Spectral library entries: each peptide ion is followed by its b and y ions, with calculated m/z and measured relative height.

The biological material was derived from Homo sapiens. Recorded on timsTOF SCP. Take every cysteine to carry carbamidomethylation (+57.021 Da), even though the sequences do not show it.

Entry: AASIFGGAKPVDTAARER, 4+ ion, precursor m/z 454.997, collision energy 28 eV
507.770[100][y9++] 352.196[99][y6++] 737.892[71][y14++] 459.244[54][y8++]
664.357[46][y13++] 343.198[44][b4] 571.817[42][y10++] 304.162[40][y2]
490.266[39][b5] 531.300[38][y4] 547.287[35][b6] 607.336[33][y11++]
635.847[33][y12++] 1014.533[29][y9] 602.337[27][y5] 794.434[26][y15++]
703.385[19][y6] 608.322[19][b13++] 818.411[17][y7] 1114.589[8][b12]

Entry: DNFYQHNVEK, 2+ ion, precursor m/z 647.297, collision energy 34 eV
377.146[100][b3] 1018.438[65][b8] 754.384[58][y6] 230.077[54][b2]
626.326[48][y5] 276.155[44][y2] 917.448[41][y7] 540.209[39][b4]
1064.516[38][y8] 919.369[33][b7] 489.267[31][y4] 805.326[25][b6]
1147.480[7][b9]

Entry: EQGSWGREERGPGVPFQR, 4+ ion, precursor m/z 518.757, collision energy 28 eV
274.153[100][y4++] 450.246[84][y3] 547.299[81][y4] 857.463[78][y8]
800.441[68][y7] 303.178[55][y2] 571.807[41][y10++]

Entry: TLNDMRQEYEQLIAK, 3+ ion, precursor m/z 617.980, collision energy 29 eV
432.745[100][y7++] 819.401[90][y13++] 331.234[76][y3] 639.346[73][y10++]
366.179[72][b6++] 993.525[64][y8] 875.943[63][y14++] 576.261[51][b9++]
329.182[42][b3] 762.380[41][y12++] 704.866[38][y11++] 701.419[29][y6]
572.377[22][y5] 444.209[18][b4]

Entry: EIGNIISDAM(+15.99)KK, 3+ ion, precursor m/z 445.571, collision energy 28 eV
493.280[100][y4] 275.208[73][y2] 304.657[66][y5++] 695.339[55][y6]
808.423[46][y7] 527.282[39][b5] 921.507[34][y8]

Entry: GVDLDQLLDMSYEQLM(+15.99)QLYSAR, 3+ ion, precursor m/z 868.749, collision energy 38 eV
272.124[100][b3] 496.251[93][y4] 884.429[78][y7] 385.208[71][b4]
1125.572[55][y9]

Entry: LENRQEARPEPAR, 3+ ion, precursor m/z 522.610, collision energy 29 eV
398.725[100][y7++] 421.212[91][b7++] 343.209[89][y3] 472.251[87][y4]
499.262[81][b8++] 285.156[67][y5++] 696.355[64][b12++] 527.275[48][y9++]
770.379[44][b6] 547.789[43][b9++] 612.310[43][b10++] 463.246[42][y8++]
569.304[33][y5] 641.337[29][b5] 841.416[27][b7] 513.278[13][b4]